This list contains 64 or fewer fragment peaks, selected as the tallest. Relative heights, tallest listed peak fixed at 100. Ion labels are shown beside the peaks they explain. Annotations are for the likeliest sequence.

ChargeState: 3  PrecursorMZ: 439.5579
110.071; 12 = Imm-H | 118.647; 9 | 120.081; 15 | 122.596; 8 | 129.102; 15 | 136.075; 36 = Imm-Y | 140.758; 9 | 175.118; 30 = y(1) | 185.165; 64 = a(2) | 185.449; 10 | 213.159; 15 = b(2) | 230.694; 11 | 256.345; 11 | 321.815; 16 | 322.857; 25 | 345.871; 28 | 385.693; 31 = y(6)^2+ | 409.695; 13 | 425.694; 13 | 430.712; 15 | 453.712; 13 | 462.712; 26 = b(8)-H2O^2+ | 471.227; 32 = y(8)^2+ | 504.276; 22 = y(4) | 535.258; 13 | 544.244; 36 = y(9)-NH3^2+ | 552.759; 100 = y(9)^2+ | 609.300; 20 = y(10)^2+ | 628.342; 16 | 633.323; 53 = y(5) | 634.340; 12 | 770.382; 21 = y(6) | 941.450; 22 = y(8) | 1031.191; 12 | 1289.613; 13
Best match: VIYGNHEETVR
Conf.: 99%
PTMs: none | Chemical formula: C57H89N17O19 | Error: -0.1 ppm | Matched intensity: 65% | Protein match: Mitogen-activated protein kinase kinase 4 (MKK4, O80397) | Residues: 109-119 | Order not shown by the fragments: G4-N5, E8-V10

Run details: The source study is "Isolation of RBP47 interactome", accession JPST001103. The biological material was derived from Arabidopsis thaliana. Recorded for this sample: material: leaf; extract: anti-GFP immunoprecipitate, on-bead tryptic digest. The enzyme used for digestion was trypsin. The instrument in this experiment was LTQ Orbitrap.